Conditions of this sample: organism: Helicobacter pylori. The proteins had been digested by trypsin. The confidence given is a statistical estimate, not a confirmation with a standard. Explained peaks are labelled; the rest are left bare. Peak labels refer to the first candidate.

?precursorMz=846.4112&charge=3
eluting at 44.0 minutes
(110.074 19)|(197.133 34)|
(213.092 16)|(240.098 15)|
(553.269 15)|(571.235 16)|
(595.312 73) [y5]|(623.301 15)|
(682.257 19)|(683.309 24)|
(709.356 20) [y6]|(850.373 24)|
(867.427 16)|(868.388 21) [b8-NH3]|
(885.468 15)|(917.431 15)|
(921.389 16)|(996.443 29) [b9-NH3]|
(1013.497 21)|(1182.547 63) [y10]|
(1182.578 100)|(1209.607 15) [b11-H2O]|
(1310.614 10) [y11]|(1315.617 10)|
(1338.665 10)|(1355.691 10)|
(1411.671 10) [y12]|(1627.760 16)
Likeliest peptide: QLNANENTQITQPDNFNPYTSK, 60%
Precursor neutral mass: 2536.212 Da